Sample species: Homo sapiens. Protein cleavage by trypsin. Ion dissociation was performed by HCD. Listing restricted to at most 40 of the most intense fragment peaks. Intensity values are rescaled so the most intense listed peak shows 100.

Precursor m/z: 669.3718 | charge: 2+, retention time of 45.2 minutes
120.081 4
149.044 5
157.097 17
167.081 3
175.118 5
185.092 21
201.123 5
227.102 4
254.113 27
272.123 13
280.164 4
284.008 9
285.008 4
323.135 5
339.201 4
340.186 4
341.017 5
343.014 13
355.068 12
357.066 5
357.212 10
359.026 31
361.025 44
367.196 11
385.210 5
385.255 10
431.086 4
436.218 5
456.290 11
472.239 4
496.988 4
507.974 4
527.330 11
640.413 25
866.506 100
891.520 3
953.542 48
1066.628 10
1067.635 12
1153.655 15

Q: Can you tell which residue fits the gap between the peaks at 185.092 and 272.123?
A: For a gap of 87.031, the match is serine (S), with residue mass 87.032.

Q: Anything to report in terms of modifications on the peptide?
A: Yes. Present: deamidation on Q7.

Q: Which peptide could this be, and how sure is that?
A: SPSLSPQ(+0.98)LAAPIR (firm)

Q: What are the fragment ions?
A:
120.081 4 ?
149.044 5 ?
157.097 17 a2
167.081 3 b2-18
175.118 5 y1
185.092 21 b2
201.123 5 internal-SL
227.102 4 internal-PQ(+0.98)
254.113 27 b3-18
272.123 13 b3
280.164 4 ?
284.008 9 ?
285.008 4 ?
323.135 5 ?
339.201 4 ?
340.186 4 internal-PQ(+0.98)L
341.017 5 ?
343.014 13 ?
355.068 12 ?
357.066 5 ?
357.212 10 a4
359.026 31 ?
361.025 44 ?
367.196 11 b4-18
385.210 5 b4
385.255 10 y3
431.086 4 ?
436.218 5 ?
456.290 11 y4
472.239 4 b5
496.988 4 ?
507.974 4 ?
527.330 11 y5
640.413 25 y6
866.506 100 y8
891.520 3 ?
953.542 48 y9
1066.628 10 y10
1067.635 12 y10+i
1153.655 15 y11